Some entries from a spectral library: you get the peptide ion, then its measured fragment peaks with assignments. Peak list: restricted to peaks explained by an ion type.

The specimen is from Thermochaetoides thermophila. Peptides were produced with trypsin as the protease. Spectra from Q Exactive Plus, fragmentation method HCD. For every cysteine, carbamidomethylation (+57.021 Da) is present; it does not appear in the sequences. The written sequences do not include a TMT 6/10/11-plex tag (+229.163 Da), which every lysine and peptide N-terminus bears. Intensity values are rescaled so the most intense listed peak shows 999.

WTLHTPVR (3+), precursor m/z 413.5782
110.071 999 imm. H
158.092 38 y(1)-NH3
169.133 74 int(PV-CO)
175.119 338 y(1)
186.123 37 y(3)++
197.128 56 int(PV)
230.170 150 whole tag
239.113 57 int(HT)
257.160 40 y(2)-NH3
274.187 48 y(2)
296.171 175 y(5)-H2O++
353.229 37 y(3)-H2O
354.213 115 y(3)-NH3
371.239 555 y(3)
384.223 40 b(4)++
388.258 56 a(1)
407.574 178 precursor-H2O+++
416.249 295 b(1)
454.276 36 y(4)-H2O
472.287 367 y(4)
489.301 111 a(2)
499.286 140 b(2)-H2O
517.296 827 b(2)
591.335 170 y(5)-H2O
602.386 163 a(3)
609.346 141 y(5)
612.370 115 b(3)-H2O
630.380 564 b(3)
805.467 33 y(7)-H2O
ID confidence: almost certain